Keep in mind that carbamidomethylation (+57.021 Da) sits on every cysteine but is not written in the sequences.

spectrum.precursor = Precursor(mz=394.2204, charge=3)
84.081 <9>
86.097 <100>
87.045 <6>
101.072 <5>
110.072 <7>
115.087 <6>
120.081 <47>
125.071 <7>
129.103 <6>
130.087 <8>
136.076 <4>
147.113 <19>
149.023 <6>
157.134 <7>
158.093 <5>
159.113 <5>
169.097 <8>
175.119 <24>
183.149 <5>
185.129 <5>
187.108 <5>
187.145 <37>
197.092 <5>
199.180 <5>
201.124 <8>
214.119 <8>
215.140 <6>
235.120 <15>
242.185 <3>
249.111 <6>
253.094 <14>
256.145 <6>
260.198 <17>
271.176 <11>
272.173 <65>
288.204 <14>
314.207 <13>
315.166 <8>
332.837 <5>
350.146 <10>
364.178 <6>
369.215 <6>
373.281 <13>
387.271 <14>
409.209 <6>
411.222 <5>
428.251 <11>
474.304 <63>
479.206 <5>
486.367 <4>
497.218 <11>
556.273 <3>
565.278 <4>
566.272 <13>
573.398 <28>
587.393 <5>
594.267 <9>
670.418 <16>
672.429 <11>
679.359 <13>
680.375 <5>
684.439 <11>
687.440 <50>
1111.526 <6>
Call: FPHDPLSVLR (prob. 0.99)
Theoretical neutral mass: 1179.6400 Da
Error: -0.6 ppm
Intensity explained: 42%
Backbone bonds with an ion: 6 of 9
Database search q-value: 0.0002
Protein: Multidrug efflux transporter transcriptional repressor AcrR (acrR, A0A7H8UJW9)
Location: 81-90
Organism: Enterobacter cloacae
Precursor neutral mass: 1179.639 Da
Explained peaks: imm L/I = 86.097 | imm H = 110.072 | imm F = 120.081 | y1-17 = 158.093 | y1 = 175.119 | b4(2+) = 249.111 | y2-17 = 271.176 | y2 = 288.204 | internal-PHD = 350.146 | b3-18 = 364.178 | y3 = 387.271 | y4 = 474.304 | b4-18 = 479.206 | b4 = 497.218 | a5 = 566.272 | y5 = 587.393 | b5 = 594.267 | y6 = 684.439

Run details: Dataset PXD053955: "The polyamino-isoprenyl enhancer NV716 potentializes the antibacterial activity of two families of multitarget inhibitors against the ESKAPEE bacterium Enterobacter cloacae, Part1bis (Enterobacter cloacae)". The biological material was derived from Enterobacter cloacae. Conditions of this sample: strain: ATCC 23355; material: cell lysate; extract: streptavidin enrichment of click-labelled proteins. For digestion, trypsin was used. For these measurements the instrument was Q Exactive Plus. Multiply charged fragments may be listed at their singly charged m/z, since the data were charge-deconvoluted.